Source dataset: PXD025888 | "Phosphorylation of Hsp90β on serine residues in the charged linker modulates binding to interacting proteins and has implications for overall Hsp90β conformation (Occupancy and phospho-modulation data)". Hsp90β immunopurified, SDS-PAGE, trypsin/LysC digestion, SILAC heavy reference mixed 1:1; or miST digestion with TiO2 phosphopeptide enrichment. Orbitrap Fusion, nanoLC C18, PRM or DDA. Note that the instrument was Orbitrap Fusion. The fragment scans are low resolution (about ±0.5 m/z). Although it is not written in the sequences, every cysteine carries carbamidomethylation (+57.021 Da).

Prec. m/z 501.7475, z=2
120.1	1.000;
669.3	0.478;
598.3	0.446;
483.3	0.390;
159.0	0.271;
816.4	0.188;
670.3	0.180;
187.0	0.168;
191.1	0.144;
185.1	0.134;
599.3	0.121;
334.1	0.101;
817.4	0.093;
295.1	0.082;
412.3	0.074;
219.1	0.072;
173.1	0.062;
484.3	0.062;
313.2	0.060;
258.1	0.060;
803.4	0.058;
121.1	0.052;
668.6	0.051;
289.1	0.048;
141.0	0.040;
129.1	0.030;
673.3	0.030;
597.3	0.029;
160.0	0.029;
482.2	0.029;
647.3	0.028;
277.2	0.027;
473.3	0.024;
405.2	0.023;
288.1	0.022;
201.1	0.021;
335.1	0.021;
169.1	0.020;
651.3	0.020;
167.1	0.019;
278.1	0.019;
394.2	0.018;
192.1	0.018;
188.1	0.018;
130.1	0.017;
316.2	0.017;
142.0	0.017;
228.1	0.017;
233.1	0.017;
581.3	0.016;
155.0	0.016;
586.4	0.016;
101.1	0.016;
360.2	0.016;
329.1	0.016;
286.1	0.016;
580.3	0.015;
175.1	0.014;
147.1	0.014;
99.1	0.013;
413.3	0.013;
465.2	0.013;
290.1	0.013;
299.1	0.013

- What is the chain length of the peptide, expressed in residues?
  Length: 9 residues.

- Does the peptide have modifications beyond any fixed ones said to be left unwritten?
  Yes, this peptide has a heavy SILAC label on R9.

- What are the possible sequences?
  DAFADAVQR[Label:13C(6)15N(4)] (99%)

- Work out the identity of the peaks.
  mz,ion
120.1,F immonium
159.0,a_2
169.1,b_2-H2O
185.1,y_1
187.0,b_2
295.1,y_2-H2O
313.2,y_2
334.1,b_3
405.2,b_4
412.3,y_3
413.3,y_3 M+1
483.3,y_4
484.3,y_4 M+1
598.3,y_5
599.3,y_5 M+1
651.3,y_6-H2O
669.3,y_6
670.3,y_6 M+1
816.4,y_7
817.4,y_7 M+1

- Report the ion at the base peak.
  Peak at m/z 120.1, assigned F immonium: the immonium ion of phenylalanine.